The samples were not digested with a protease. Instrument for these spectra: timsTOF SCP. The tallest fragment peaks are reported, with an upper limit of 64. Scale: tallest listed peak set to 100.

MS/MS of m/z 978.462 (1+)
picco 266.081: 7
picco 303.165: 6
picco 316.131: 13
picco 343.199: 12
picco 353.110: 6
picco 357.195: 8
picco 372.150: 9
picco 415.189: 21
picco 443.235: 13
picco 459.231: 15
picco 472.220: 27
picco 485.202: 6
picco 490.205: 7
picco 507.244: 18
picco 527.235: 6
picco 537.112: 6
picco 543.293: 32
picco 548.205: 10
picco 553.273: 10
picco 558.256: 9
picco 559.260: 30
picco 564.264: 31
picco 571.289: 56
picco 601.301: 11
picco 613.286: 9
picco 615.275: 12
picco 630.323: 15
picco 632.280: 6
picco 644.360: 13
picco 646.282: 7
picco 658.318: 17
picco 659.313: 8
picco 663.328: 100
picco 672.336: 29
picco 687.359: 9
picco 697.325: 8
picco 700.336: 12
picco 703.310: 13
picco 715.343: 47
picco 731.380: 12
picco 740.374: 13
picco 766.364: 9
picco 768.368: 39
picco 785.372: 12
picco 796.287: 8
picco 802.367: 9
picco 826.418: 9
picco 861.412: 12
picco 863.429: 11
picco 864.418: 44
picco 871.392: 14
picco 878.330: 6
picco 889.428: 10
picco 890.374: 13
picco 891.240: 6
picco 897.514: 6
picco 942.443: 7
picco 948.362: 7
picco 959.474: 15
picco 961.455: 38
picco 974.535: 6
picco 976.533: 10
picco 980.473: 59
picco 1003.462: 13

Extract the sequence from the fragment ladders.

For the precursor at m/z 978.462 in charge state 1+, the neutral mass is 977.455 Da.

Beginning at water plus a proton (19.018), read the y ions from the C-terminus:
y(n) 507.244: +488.226 = residues left unassigned
y(n) 564.264: +57.020 = G
y(n) 663.328: +99.064 = V
MH+ exceeds the last y ion by 315.13, corresponding to a gap that could be E + W

b ions: N-terminus first, starting mass one proton (1.007):
b2 316.131: +315.124 = a gap that could be E + W
b3 415.189: +99.058 = V
b4 472.220: +57.031 = G
b5 571.289: +99.069 = V
b6 658.318: +87.029 = S
b7 715.343: +57.025 = G
b8 802.367: +87.024 = S
Beyond the last b ion, up to the whole peptide (MH+, less water): 158.08 = a gap that could be A + S, or G + T

Result: [gap 315.124]VGVSGS[gap 158.08], incomplete where a mass is shown.

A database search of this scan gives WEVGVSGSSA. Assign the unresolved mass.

315.124 = WE (calculated 315.122)
158.08 = SA (calculated 158.069)
The peptide's calculated mass is 977.445 Da.

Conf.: 99%
Fragment assignments:
- b2, 316.131
- int VGVS, 343.199
- b3, 415.189
- b4, 472.220
- y6, 507.244
- a5, 543.293
- b5-H2O, 553.273
- y7, 564.264
- b5, 571.289
- a6, 630.323
- b6, 658.318
- b6+i, 659.313
- y8, 663.328
- b7-H2O, 697.325
- b7, 715.343
- b8, 802.367
- b9-H2O, 871.392